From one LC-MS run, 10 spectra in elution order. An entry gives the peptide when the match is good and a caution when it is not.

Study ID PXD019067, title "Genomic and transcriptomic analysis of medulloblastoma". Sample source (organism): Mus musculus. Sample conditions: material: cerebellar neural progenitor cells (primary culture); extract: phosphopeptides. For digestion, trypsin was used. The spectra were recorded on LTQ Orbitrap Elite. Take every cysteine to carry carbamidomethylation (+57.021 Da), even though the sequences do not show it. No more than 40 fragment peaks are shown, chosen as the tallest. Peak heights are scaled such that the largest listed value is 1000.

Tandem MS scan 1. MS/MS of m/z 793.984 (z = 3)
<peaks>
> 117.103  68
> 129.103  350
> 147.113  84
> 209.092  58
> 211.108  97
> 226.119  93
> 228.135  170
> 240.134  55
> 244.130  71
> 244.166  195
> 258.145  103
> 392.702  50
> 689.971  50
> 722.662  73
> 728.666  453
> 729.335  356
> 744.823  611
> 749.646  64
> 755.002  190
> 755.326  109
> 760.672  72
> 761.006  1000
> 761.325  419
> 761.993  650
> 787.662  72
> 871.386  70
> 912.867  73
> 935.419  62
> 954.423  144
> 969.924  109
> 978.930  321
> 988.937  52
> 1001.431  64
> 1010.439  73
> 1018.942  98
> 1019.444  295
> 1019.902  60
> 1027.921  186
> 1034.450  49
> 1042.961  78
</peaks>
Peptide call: VQS[Phospho]QEETRSDEEDRAS[Phospho]EPK
Match probability: 30%
Other possibilities: VQS[Phospho]QEETRS[Phospho]DEEDRASEPK (10%); VQSQEETRS[Phospho]DEEDRAS[Phospho]EPK (5%); something else (55%)
The peaks do not settle the modification site.
Peak annotations (best match):
* 761.325 = parent-H3PO4^3
* 129.103 = y1-H2O
* 244.166 = y2
* 1027.921 = y17-H3PO4^2
* 228.135 = b2
* 211.108 = b2-NH3
* 147.113 = y1
* 1019.902 = b17-H3PO4^2
* 392.702 = y7-H3PO4^2

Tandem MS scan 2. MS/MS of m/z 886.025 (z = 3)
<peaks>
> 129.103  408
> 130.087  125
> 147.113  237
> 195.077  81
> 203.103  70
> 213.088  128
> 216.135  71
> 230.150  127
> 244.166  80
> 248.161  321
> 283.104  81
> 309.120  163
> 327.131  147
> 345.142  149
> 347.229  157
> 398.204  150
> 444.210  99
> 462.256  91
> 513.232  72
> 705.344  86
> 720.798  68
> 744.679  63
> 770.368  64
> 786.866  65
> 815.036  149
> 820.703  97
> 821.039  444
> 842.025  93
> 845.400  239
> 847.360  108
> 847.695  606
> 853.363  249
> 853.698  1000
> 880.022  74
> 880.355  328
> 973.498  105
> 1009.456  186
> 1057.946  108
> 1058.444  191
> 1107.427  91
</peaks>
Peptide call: ETNVS[Phospho]KEDTDQEEKAS[Phospho]NEDVTK
Match probability: 70%
Other possibilities: ETNVSKEDT[Phospho]DQEEKAS[Phospho]NEDVTK (30%)
The peaks do not settle the modification site.
Taxon: Mus musculus
Peak annotations (best match):
* 129.103 = y1-H2O
* 880.355 = parent-NH3^3
* 248.161 = y2
* 853.363 = parent-H3PO4^3
* 845.400 = y8-H3PO4
* 147.113 = y1
* 1058.444 = y18-H3PO4^2 M+1
* 347.229 = y3
* 345.142 = b3
* 327.131 = b3-H2O
* 213.088 = b2-H2O
* 230.150 = y2-H2O
* 130.087 = y1-NH3
* 1057.946 = y18-H3PO4^2
* 973.498 = y9-H3PO4
* 444.210 = b4
* 462.256 = y4
* 705.344 = y6
* 880.022 = parent-H2O^3
* 513.232 = b5-H3PO4
* 203.103 = a2
* 720.798 = y12-NH3^2
* 770.368 = b7-H3PO4

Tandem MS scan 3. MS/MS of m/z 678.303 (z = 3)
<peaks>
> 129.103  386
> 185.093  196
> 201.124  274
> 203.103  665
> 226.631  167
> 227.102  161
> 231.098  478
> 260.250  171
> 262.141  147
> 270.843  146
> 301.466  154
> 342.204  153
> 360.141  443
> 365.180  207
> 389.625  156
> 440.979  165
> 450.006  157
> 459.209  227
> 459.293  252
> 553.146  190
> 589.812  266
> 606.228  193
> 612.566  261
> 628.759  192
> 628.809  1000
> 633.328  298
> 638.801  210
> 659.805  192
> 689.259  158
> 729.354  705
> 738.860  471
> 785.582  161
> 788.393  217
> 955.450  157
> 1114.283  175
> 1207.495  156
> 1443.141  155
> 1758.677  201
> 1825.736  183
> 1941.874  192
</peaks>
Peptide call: TEEVLSPDGS[Phospho]PSKS[Phospho]PSKK
Match probability: 40%
Other possibilities: TEEVLSPDGSPS[Phospho]KS[Phospho]PSKK (35%); TEEVLSPDGS[Phospho]PS[Phospho]KSPSKK (10%); something else (15%)
The peaks do not settle the modification site.
Taxon: Mus musculus
Peak annotations (best match):
* 203.103 = a2
* 231.098 = b2
* 738.860 = y14-H3PO4^2
* 360.141 = b3
* 129.103 = y1-H2O
* 459.293 = y4
* 459.209 = b4
* 788.393 = y15-H3PO4^2
* 638.801 = y12-H3PO4^2
* 1758.677 = b16
* 342.204 = internal-EVL

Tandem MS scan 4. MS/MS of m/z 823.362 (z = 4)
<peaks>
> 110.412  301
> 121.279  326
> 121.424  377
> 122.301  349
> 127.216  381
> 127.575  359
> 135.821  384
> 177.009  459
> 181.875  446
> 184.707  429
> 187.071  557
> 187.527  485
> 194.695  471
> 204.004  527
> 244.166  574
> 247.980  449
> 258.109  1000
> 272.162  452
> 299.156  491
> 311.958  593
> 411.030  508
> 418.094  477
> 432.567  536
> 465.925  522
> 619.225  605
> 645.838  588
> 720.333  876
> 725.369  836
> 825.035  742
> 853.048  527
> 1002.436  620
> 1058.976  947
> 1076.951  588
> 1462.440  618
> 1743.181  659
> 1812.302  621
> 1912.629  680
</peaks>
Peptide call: ADAVLGEAHHHSDHHTGQTHGPPT[Phospho]PPTT[Phospho]PK
Match probability: 20%
Other possibilities: ADAVLGEAHHHSDHHTGQT[Phospho]HGPPTPPTT[Phospho]PK (10%); ADAVLGEAHHHSDHHTGQTHGPPT[Phospho]PPT[Phospho]TPK (5%); ADAVLGEAHHHS[Phospho]DHHTGQTHGPPTPPTT[Phospho]PK (5%); something else (60%)
The peaks do not settle the modification site.
Peak annotations (best match):
* 258.109 = b3
* 720.333 = y6
* 1076.951 = y19^2
* 244.166 = y2
* 187.071 = b2

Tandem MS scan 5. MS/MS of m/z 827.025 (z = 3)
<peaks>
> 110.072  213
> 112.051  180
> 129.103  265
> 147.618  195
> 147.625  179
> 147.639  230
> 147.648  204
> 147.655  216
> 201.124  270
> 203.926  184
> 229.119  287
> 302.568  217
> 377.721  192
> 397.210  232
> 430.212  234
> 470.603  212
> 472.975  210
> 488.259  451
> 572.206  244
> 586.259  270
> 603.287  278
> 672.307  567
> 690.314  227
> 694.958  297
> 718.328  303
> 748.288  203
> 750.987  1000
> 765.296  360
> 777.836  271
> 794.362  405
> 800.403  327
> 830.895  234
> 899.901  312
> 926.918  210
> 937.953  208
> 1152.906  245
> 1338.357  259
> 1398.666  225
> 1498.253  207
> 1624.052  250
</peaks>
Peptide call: VEPAWHDQDETSSVKS[Phospho]DGAGGAR
Match probability: 70%
Other possibilities: VEPAWHDQDETSS[Phospho]VKSDGAGGAR (10%); VEPAWHDQDETS[Phospho]SVKSDGAGGAR (5%)
The peaks do not settle the modification site.
Taxon: Mus musculus
Peak annotations (best match):
* 750.987 = y21^3
* 672.307 = y8-H3PO4
* 488.259 = y6
* 794.362 = parent-H3PO4^3
* 800.403 = y9-H3PO4
* 899.901 = y18-H3PO4^2
* 229.119 = b2
* 603.287 = y7
* 201.124 = a2
* 586.259 = y12^2
* 397.210 = b4
* 110.072 = H immonium

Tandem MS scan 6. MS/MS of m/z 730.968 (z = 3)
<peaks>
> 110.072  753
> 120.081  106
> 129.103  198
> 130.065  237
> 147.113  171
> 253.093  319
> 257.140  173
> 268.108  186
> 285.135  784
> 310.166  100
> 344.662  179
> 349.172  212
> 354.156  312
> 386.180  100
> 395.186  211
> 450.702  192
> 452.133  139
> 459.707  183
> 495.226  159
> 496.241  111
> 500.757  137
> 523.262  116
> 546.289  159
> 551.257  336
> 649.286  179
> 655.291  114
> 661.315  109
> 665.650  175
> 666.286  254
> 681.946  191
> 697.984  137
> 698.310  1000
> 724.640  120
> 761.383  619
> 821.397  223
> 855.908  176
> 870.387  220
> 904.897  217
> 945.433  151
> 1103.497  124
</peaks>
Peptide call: FHS[Phospho]PSTTWS[Phospho]PNKDAAQEK
Match probability: 75%
Other possibilities: FHS[Phospho]PSTT[Phospho]WSPNKDAAQEK (5%); something else (20%)
The peaks do not settle the modification site.
Peak annotations (best match):
* 698.310 = parent-H3PO4^3
* 285.135 = b2
* 110.072 = H immonium
* 354.156 = b3-H3PO4
* 821.397 = y15-H3PO4^2
* 870.387 = y15^2
* 904.897 = y16-H3PO4^2
* 129.103 = y1-H2O
* 681.946 = y17^3
* 257.140 = a2
* 147.113 = y1
* 546.289 = y5
* 452.133 = b3
* 500.757 = y9^2
* 661.315 = y6
* 120.081 = F immonium

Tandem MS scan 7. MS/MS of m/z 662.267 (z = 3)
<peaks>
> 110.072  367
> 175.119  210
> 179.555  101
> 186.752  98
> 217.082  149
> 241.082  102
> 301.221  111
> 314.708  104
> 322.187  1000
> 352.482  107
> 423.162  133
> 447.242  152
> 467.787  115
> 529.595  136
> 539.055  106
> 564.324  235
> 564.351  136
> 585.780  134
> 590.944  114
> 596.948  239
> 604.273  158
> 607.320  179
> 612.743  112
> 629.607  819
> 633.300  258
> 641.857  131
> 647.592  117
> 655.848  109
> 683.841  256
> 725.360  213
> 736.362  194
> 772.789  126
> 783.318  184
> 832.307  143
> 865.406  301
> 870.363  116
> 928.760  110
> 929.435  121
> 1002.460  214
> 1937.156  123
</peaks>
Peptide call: DSHT[Phospho]PVS[Phospho]VHEEIGDFR
Match probability: 75%
Other possibilities: DS[Phospho]HTPVS[Phospho]VHEEIGDFR (25%)
The peaks do not settle the modification site.
Taxon: Mus musculus
Peak annotations (best match):
* 322.187 = y2
* 629.607 = parent-H3PO4^3
* 110.072 = H immonium
* 865.406 = y7
* 683.841 = y12-H3PO4^2
* 1002.460 = y8
* 175.119 = y1
* 736.362 = y6
* 783.318 = b14-H3PO4^2
* 607.320 = y5
* 832.307 = b14^2
* 585.780 = y10-H3PO4^2
* 423.162 = b4-H3PO4

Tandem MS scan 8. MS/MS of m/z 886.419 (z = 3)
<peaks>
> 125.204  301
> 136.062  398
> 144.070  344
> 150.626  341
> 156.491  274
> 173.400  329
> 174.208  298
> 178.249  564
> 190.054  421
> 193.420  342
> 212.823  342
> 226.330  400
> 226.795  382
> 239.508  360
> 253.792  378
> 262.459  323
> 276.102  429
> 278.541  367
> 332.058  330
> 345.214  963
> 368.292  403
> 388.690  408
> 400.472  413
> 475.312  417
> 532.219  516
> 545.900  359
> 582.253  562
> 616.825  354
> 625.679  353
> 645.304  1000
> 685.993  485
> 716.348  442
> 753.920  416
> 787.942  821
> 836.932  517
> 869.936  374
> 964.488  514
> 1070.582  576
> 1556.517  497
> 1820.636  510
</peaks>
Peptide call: M[Oxidation]QAGQIPGQSPDPPS[Phospho]PGTGSVNIPTK
Match probability: 55%
Other possibilities: something else (45%)
Peak annotations:
* 645.304 = b6
* 345.214 = y3
* 1070.582 = y11
* 582.253 = internal-PGQSPD
* 532.219 = b5
* 716.348 = y14^2
* 276.102 = b2

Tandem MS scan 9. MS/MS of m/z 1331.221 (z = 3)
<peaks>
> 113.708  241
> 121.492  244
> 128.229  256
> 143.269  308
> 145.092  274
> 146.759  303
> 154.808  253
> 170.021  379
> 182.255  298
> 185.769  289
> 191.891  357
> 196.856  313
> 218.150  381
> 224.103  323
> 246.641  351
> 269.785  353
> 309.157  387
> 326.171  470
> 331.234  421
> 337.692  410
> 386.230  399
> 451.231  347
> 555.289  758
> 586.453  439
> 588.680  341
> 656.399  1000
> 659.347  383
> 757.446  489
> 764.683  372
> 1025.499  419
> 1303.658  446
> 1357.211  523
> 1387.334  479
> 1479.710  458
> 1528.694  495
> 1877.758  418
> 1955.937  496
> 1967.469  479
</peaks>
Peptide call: IDEPNT[Phospho]PYHNMIGDDEDAYSDSEGNEVM[Oxidation]TPDILAK
Match probability: 40%
Other possibilities: IDEPNTPYHNMIGDDEDAYS[Phospho]DSEGNEVM[Oxidation]TPDILAK (5%); something else (55%)
The peaks do not settle the modification site.
Peak annotations (best match):
* 656.399 = y6
* 757.446 = y7
* 1303.658 = y12
* 331.234 = y3
* 218.150 = y2

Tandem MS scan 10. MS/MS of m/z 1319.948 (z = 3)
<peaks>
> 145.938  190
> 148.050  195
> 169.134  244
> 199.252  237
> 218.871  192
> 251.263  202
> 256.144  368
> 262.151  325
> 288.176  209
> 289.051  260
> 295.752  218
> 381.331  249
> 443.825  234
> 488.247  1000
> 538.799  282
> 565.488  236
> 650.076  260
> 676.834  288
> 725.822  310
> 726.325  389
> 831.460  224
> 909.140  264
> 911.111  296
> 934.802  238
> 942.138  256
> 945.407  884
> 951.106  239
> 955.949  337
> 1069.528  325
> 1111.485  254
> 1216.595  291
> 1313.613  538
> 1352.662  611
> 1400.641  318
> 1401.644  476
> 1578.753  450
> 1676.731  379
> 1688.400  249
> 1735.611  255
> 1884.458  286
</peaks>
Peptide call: HSSFADTGAAPSALSPESPVLATSPEPWGPSLSAS[Phospho]PESR
Match probability: 35%
Other possibilities: HSSFADTGAAPSALSPESPVLATSPEPWGPSLS[Phospho]ASPESR (20%); something else (45%)
The peaks do not settle the modification site.
Peak annotations (best match):
* 488.247 = y4
* 945.407 = b10
* 1352.662 = y13-H3PO4
* 1313.613 = b14
* 1401.644 = b15 M+1
* 1578.753 = y15-H3PO4
* 726.325 = y13^2 M+1
* 1676.731 = y15
* 262.151 = y2
* 1069.528 = y11-H3PO4
* 1400.641 = b15
* 725.822 = y13^2
* 676.834 = y13-H3PO4^2
* 1111.485 = b12-H2O